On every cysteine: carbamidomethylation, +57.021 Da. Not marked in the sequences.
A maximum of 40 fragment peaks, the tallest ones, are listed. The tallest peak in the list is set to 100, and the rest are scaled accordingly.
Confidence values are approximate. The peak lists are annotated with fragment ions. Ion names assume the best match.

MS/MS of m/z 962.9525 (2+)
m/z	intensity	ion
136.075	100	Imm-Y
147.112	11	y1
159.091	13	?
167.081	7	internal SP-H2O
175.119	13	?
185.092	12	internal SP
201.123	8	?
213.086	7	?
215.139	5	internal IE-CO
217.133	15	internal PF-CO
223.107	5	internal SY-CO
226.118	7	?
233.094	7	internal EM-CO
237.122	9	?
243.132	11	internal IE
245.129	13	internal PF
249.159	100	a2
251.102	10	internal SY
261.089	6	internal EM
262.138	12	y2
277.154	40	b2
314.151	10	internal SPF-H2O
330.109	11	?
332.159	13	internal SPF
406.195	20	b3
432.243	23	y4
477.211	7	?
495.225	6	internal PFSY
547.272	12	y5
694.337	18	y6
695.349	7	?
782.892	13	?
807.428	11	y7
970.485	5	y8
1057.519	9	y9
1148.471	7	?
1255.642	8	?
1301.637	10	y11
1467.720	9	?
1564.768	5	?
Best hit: YIEMSPFSYLFDGLDK, 99%
Elemental formula: C91H129N17O27S
Theoretical neutral mass: 1923.8965 Da
Share of listed intensity explained: 80%
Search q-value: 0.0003
Order taken from the database: Y1-I2, M4-S5, P6-F7, G13-L14

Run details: The protease used was trypsin. Ions fragmented via HCD.